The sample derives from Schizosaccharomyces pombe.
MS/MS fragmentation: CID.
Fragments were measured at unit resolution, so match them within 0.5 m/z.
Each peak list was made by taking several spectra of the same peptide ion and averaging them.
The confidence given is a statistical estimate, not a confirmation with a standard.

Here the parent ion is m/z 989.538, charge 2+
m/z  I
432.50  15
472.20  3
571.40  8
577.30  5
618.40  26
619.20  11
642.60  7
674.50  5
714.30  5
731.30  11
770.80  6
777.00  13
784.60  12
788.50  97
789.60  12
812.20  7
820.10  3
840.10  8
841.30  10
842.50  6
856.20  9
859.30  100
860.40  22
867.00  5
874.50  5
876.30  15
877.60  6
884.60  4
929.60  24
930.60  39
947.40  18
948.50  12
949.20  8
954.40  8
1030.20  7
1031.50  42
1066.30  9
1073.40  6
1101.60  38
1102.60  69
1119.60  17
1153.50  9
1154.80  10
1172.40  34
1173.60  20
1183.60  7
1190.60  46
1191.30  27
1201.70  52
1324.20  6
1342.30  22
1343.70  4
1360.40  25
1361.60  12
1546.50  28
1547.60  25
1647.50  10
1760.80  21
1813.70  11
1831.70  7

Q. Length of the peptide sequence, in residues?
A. 20 residues.

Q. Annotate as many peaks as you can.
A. 432.50 [y4] | 618.40 [y5 +W] | 731.30 [y6 +I] | 788.50 [y7 +G] | 859.30 [y8 +A] | 930.60 [y9 +A] | 1031.50 [y10 +T] | 1102.60 [y11 +A] | 1201.70 [y12 +V] | 577.30 [b6] | 876.30 [b9 +SLV] | 947.40 [b10 +A] | 1119.60 [b12 +TA] | 1190.60 [b13 +A] | 1546.50 [b16 +GIW] | 1760.80 [b18 +TL] | 1831.70 [b19 +A] | 714.30 [y6-NH3] | 841.30 [y8-H2O] | 1183.60 [y12-H2O] | 472.20 [b5-H2O] | 929.60 [b10-H2O] | 1101.60 [b12-H2O] | 1172.40 [b13-H2O] | 1343.70 [b15-NH3] | 1813.70 [b19-H2O] | 789.60 [y7 iso1] | 860.40 [y8 iso1] | 948.50 [b10 iso1] | 1173.60 [b13-H2O iso1] | 1547.60 [b16 iso1]

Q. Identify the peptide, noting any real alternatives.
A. AM[+15.9949]AISSSLVATAAGIWTLAK (prob. 99%)

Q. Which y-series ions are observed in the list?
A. y4, y5, y6, y7, y8, y9, y10, y11 and y12.

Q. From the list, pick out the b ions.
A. b6, b9, b10, b12, b13, b16, b18 and b19.

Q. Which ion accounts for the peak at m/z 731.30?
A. The signal at m/z 731.30 is annotated y6: the last 6 residues (IWTLAK), charge 1+.